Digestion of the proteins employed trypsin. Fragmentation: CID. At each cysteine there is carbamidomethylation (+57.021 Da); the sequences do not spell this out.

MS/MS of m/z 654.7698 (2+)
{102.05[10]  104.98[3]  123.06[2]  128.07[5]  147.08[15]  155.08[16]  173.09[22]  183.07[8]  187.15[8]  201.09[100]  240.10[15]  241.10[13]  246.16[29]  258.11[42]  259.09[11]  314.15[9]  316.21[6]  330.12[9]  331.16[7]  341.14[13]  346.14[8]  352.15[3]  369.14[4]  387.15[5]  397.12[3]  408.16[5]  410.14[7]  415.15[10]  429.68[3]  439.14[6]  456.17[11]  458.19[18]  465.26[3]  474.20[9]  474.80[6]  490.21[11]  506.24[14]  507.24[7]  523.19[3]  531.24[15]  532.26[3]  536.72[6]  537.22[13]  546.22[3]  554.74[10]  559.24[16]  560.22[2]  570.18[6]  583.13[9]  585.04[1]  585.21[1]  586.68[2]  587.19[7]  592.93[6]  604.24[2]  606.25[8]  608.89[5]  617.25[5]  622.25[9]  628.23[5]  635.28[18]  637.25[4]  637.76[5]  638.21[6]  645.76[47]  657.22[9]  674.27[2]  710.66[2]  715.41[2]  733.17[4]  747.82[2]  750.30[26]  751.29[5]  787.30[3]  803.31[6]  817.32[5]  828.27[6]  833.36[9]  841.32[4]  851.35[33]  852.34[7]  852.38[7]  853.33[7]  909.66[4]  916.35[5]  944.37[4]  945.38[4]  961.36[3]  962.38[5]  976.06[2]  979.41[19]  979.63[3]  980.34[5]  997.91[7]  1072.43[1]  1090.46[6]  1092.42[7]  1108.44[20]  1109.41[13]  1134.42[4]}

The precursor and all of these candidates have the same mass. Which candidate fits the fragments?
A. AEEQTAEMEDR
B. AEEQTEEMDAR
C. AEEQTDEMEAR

Answer C: AEEQTDEMEAR.

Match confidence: 0.99
Identified fragments: 173.09 a2 | 201.09 b2 | 246.16 y2 | 259.09 int(EE) | 330.12 b3 | 458.19 b4 | 490.21 y8^2+ | 506.24 y4 | 531.24 a5 | 546.22 y9-NH3^2+ | 554.74 y9^2+ | 559.24 b5 | 635.28 y5 | 645.76 p-H2O^2+ | 674.27 b6 | 750.30 y6 | 803.31 b7 | 833.36 y7-H2O | 851.35 y7 | 916.35 b8-H2O | 962.38 y8-NH3 | 979.41 y8 | 1090.46 y9-H2O | 1108.44 y9 | 1134.42 b10